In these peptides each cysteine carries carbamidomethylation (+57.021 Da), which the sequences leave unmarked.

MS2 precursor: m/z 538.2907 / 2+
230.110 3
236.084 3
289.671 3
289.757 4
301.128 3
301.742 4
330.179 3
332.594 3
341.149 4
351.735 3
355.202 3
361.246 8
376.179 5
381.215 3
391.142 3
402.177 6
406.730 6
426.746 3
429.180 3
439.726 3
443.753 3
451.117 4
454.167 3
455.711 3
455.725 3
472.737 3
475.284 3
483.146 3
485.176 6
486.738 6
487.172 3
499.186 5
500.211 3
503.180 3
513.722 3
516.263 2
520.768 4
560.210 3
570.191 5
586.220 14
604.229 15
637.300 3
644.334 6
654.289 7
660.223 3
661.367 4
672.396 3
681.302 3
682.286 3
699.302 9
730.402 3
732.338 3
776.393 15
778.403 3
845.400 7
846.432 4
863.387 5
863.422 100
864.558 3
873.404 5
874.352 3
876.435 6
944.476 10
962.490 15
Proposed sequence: LVSDWNTLK
Reliability: 0.99
Other possibilities: none
Chemical formula: C49H78N12O15
Theoretical neutral mass: 1074.5710 Da
Bonds covered: 6 of 8
From protein: SH3 domain binding protein 1 (SH3BP1, E1BH11)
Position in protein: 148-156
Protein's organism: Bos taurus
Precursor neutral mass: 1074.567 Da
Order taken from the database: T7-K9
What each peak is: y7+ 863.422; y8+ 962.490; y6+ 776.393; y8-H2O+ 944.476; y3+ 361.246; y7-H2O+ 845.400; internal WNT 402.177; y5-NH3+ 644.334; y5+ 661.367; y8-H2O++ 472.737; y4+ 475.284; internal WN 301.128

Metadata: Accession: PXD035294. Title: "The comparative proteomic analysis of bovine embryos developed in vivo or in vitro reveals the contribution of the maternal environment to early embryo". The sample was taken from Bos taurus. Sample conditions: material: pool of 4 embryos; time: 8-12 cell stage. enzyme=trypsin. Instrument of acquisition: timsTOF.